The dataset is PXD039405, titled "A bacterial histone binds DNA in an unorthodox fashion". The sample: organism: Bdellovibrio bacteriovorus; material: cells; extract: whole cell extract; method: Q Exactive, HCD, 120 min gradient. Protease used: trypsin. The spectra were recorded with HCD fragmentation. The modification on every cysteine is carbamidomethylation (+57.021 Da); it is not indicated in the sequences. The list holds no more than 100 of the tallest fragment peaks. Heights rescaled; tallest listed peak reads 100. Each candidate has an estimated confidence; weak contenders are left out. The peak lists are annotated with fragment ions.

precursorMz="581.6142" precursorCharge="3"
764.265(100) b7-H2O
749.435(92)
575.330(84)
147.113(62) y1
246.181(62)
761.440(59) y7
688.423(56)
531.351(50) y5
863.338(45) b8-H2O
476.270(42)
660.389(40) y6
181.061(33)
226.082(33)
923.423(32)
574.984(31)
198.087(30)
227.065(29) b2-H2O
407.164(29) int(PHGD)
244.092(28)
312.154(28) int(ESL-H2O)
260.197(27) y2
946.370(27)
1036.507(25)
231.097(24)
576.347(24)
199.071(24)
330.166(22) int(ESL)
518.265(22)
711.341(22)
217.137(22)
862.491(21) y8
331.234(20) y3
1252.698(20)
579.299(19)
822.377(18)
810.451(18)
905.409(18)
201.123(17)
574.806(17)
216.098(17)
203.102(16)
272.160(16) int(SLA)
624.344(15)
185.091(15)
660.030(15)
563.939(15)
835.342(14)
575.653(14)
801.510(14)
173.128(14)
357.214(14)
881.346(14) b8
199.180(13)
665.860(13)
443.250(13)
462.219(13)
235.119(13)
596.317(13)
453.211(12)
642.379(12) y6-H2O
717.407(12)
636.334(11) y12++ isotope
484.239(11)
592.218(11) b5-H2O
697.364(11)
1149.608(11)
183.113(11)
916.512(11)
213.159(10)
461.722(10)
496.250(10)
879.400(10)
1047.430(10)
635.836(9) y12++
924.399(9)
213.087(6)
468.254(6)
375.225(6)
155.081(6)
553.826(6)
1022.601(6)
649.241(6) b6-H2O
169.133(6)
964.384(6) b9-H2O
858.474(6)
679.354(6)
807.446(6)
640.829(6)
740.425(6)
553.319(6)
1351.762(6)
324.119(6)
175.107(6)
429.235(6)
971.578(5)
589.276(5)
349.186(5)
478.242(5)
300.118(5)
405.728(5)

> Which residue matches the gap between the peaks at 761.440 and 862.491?
The separation is 101.051, consistent with threonine (T) at residue mass 101.048.

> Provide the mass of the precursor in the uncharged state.
Computed: 1741.821 Da. Method: (m/z − 1.00728) × 3.

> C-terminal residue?
That is lysine (K).

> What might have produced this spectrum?
EDMPHGDVTTESLALK
Probability correct: 99%

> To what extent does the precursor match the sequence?
Error in ppm: +0.9 (calculated m/z 581.6137).